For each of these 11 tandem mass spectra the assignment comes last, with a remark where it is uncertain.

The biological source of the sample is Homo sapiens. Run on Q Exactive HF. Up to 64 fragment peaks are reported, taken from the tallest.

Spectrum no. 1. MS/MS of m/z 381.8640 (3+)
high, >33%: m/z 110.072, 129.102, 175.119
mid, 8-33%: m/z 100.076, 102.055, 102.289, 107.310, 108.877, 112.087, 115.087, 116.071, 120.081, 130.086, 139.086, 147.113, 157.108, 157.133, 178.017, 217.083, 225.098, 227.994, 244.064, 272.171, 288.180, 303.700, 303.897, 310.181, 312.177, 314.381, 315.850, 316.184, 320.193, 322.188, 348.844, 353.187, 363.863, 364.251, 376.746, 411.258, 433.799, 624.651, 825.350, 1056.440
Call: none found

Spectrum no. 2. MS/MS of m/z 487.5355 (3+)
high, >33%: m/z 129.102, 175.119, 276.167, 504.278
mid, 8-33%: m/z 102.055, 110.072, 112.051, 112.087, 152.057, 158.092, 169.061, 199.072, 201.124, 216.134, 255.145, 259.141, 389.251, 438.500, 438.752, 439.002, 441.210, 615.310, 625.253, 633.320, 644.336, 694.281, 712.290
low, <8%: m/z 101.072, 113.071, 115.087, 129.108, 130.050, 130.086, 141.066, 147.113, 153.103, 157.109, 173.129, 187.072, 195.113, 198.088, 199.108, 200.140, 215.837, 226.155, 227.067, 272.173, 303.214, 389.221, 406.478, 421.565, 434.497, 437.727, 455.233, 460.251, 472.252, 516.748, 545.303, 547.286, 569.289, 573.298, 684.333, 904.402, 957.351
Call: EGGSKS(ph)DSEDITR (medium); EGGSKSDS(ph)EDITR (very low)
These differ only in where the modification sits.
Protein's organism: Homo sapiens
Fragment matches for the leading candidate: a1 = 102.06, imm(R-NH3) = 112.09, y1-H2O = 157.11, y1-NH3 = 158.09, b2-H2O = 169.06, y1 = 175.12, b2 = 187.07, y2-NH3 = 259.14, y2 = 276.17, y3 = 389.25, b5-H2O = 441.21, y4 = 504.28, y9-H3PO4^2 = 516.75, y5-H2O = 615.31, y5 = 633.32, y8-H3PO4 = 904.40

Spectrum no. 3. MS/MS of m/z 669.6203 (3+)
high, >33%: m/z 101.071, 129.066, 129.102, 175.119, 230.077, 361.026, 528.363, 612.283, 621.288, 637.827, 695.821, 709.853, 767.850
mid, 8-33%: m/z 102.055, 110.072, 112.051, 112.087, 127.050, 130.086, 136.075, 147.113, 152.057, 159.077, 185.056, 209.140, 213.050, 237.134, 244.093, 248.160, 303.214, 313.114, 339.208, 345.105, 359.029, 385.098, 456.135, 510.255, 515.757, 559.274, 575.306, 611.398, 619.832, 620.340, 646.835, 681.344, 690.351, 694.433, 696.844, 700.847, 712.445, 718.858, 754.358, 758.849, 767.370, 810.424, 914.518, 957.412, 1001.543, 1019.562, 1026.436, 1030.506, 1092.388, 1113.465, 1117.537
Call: GADNDGSGSESGYTT(ph)PKKR (fairly high)
PTMs: phosphorylation on T15
Chemical formula: C77H124N25O36P
Bonds covered: 10 of 18
Protein's organism: Homo sapiens
Residues the ladder does not order: G1-A2, N4-D5, G6-S7, G8-E10, G12-Y13, T14-T15, P16-K17
Fragment matches: a2 = 101.07, imm(E) = 102.06, imm(R-NH3) = 112.09, b2 = 129.07, imm(Y) = 136.08, y1 = 175.12, int DN = 230.08, b3 = 244.09, y2 = 303.21, int DND = 345.11, b5-NH3 = 456.14, y8^2 = 515.76, y4 = 528.36, y9^2 = 559.27, y5-H3PO4 = 611.40, y12-H3PO4^2 = 646.84, y13-H3PO4^2 = 690.35, y12^2 = 695.82, y6-H3PO4 = 712.45, y14-H3PO4^2 = 718.86, y14-H2O^2 = 758.85, y14^2 = 767.85, y6 = 810.42, y9-H3PO4 = 1019.56, y8 = 1030.51, y9 = 1117.54

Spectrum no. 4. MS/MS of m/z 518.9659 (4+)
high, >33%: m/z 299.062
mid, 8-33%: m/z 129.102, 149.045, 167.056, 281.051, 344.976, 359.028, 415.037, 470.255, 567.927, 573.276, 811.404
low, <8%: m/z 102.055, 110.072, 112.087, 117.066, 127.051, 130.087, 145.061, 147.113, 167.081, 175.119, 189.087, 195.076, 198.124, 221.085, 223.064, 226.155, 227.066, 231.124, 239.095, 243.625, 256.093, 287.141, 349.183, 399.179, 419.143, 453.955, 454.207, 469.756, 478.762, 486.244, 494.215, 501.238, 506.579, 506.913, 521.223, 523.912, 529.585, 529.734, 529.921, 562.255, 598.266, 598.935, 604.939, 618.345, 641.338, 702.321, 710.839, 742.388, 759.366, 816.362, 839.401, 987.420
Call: GSEDS(ph)PPKHAGNNESHSSR (fairly high); GS(ph)EDSPPKHAGNNESHSSR (very low)
These differ only in where the modification sits.
PTMs: phosphorylation on S5
Chemical formula: C78H122N29O36P
Bonds covered: 12 of 18
Protein's organism: Homo sapiens
Residues the ladder does not order: G1-S2, E3-S5, P7-K8, G11-N12
Fragment matches for the leading candidate: imm(E) = 102.06, imm(H) = 110.07, imm(R-NH3) = 112.09, a2 = 117.07, b2-H2O = 127.05, b2 = 145.06, y1 = 175.12, y4^2 = 243.63, b3-H2O = 256.09, y5^2 = 287.14, y3 = 349.18, y11^3 = 399.18, y4 = 486.24, y9^2 = 494.22, y14^3 = 506.58, y14^3 M+1 = 506.91, y10-NH3^2 = 521.22, y10^2 = 529.73, y5 = 573.28, y11^2 = 598.27, y6 = 702.32, y13^2 = 710.84, y14^2 = 759.37, y7 = 816.36, y9 = 987.42

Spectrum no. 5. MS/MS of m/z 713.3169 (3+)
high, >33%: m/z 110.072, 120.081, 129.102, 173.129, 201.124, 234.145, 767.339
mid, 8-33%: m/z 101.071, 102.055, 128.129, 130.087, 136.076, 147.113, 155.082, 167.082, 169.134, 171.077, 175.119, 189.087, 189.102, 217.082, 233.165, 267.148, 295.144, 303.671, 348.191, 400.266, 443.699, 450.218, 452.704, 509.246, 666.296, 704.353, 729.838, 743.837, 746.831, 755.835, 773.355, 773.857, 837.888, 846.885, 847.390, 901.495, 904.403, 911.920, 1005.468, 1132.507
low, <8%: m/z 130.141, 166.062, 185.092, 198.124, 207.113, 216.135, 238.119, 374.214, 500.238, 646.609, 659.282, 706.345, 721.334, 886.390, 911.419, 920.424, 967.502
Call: SLFFSS(ph)KEDIHTSESESK (fairly high); SLFFS(ph)SKEDIHTSESESK (very low)
These differ only in where the modification sits.
PTMs: phosphorylation on S6
Chemical formula: C89H137N22O37P
Bonds covered: 10 of 17
Protein's organism: Homo sapiens
Residues the ladder does not order: S1-L2, F4-E8, S13-E14, S15-E16
Fragment matches for the leading candidate: imm(E) = 102.06, imm(H) = 110.07, imm(F) = 120.08, y1-H2O = 129.10, y1-NH3 = 130.09, y1 = 147.11, int TS-H2O = 171.08, a2 = 173.13, int TS = 189.09, b2 = 201.12, y2-H2O = 216.14, int SE = 217.08, y2 = 234.15, int FF-CO = 267.15, int FF = 295.14, b3 = 348.19, y8-H2O^2 = 443.70, y4 = 450.22, y8^2 = 452.70, y9-H2O^2 = 500.24, y9^2 = 509.25, y16^3 = 646.61, y6 = 666.30, y13-H3PO4^2 = 729.84, y7 = 767.34, y14-H3PO4^2 = 773.36, y14-H3PO4^2 M+1 = 773.86, y15-H3PO4^2 = 846.89, y15-H3PO4^2 M+1 = 847.39, y8-H2O = 886.39, y8 = 904.40, y16-H3PO4^2 = 920.42, y10 = 1132.51

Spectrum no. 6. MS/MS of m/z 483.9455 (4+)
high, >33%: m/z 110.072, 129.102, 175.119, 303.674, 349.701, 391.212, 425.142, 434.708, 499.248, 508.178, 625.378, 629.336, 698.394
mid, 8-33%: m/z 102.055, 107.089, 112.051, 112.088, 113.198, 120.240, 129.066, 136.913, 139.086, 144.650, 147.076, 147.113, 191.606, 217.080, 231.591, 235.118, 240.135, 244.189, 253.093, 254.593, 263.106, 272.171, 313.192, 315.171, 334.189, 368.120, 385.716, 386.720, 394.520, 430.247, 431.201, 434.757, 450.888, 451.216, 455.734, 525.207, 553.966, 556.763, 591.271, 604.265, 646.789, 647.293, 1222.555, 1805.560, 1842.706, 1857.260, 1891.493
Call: HDDGTQS(ph)DSENAGAHRR (fairly high); HDDGT(ph)QSDSENAGAHRR (very low)
These differ only in where the modification sits.
PTMs: phosphorylation on S7
Chemical formula: C70H110N29O34P
Bonds covered: 9 of 16
Protein's organism: Homo sapiens
Residues the ladder does not order: H1-D2, T5-S7, A12-R16
Fragment matches for the leading candidate: imm(E) = 102.06, imm(H) = 110.07, imm(R-NH3) = 112.09, y1 = 175.12, b2 = 253.09, b5-H2O^2 = 254.59, y6^2 = 334.19, b3 = 368.12, y7^2 = 391.21, b4 = 425.14, y8^2 = 455.73, y9^2 = 499.25, b5-H2O = 508.18, y10^2 = 556.76, y11-H3PO4^2 = 591.27

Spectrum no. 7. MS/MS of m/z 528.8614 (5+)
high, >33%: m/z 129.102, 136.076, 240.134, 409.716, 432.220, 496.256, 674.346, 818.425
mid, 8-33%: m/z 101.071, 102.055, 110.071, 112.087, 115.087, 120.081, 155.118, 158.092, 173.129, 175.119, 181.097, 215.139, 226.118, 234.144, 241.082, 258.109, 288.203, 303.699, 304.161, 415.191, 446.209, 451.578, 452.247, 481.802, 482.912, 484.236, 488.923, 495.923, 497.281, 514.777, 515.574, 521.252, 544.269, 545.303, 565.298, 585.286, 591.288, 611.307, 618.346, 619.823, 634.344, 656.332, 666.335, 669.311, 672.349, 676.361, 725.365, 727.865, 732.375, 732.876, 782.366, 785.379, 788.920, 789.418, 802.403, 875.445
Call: none found

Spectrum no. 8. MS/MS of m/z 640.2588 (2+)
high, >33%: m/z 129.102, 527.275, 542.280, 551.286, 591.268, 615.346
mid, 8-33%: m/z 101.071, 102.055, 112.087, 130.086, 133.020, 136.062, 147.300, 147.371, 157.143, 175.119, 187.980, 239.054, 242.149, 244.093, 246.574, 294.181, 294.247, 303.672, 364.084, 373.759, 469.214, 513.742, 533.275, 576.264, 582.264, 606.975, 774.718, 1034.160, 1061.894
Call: no confident match

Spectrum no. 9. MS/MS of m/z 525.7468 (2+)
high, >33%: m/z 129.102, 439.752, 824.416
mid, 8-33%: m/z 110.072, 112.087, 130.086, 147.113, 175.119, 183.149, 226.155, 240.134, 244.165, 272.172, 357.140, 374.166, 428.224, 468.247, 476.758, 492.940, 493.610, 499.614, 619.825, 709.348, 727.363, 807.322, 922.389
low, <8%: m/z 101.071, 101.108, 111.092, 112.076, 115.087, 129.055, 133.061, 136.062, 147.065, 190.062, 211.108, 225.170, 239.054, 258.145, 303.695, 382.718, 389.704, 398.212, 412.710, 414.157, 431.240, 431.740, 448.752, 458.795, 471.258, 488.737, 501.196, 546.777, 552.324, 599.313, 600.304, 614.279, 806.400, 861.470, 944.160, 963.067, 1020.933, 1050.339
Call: none found

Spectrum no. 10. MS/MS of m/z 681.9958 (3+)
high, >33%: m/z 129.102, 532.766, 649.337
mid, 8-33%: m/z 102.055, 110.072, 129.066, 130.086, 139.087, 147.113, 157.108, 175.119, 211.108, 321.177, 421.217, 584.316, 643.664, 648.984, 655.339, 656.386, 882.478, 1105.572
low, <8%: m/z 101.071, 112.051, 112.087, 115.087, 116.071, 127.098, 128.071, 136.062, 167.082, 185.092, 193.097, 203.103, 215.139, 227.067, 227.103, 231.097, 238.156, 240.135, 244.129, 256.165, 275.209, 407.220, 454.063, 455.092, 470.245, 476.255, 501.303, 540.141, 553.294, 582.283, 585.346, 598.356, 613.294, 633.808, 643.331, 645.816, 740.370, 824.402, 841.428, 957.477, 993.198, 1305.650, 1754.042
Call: unknown

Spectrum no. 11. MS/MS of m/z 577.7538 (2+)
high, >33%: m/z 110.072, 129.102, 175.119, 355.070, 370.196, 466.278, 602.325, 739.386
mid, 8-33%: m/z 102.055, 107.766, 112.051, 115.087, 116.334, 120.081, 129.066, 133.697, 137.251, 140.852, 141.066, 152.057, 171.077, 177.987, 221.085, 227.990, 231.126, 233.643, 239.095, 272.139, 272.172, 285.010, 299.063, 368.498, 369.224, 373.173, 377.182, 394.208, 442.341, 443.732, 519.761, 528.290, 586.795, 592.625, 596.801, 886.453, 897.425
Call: S(ph)TFHGEQLR (medium); ST(ph)FHGEQLR (very low)
These differ only in where the modification sits.
Protein's organism: Homo sapiens
Fragment matches for the leading candidate: imm(E) = 102.06, imm(H) = 110.07, imm(F) = 120.08, b2-H3PO4 = 171.08, y1 = 175.12, y6^2 = 370.20, y7^2 = 443.73, y5 = 602.33, y6 = 739.39, y7 = 886.45